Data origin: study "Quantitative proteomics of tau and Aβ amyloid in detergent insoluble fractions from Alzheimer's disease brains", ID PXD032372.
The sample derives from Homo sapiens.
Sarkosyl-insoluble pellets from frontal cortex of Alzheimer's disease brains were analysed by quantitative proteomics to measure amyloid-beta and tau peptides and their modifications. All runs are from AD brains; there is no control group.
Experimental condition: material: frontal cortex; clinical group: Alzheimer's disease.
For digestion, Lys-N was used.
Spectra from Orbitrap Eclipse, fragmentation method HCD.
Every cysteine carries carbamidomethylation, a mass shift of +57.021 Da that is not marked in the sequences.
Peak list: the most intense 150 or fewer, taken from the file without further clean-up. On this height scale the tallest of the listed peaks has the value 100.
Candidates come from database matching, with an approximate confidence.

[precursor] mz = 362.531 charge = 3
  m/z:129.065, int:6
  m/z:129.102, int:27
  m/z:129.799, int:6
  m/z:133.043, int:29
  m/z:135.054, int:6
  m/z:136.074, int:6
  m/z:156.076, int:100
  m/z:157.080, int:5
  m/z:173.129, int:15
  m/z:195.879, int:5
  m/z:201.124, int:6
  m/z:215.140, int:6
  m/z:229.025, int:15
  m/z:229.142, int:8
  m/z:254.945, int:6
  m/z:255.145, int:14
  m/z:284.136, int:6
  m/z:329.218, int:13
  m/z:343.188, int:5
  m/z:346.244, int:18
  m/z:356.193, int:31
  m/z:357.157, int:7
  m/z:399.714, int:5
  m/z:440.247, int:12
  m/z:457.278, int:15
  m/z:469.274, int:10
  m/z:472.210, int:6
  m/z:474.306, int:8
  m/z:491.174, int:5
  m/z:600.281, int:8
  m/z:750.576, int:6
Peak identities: Imm-C(cam) (133.043); y1 (156.076); y1 M+1 (157.080); int(SI-28) (173.129); int(SI) (201.124); int(LT) (215.140); b4^2+ (229.142); y2 (255.145); b3 (329.218); y3 (356.193); b4-17 (440.247); b4 (457.278); y4 (469.274); b5-17 (600.281)
Proposed peptides:
1. KSIQCLTVH (prob. 99%)
Mods: only the fixed ones | Explained intensity: 66% | Backbone bonds with an ion: 6 of 8 | Species: Homo sapiens | Observed mass: 1084.571 Da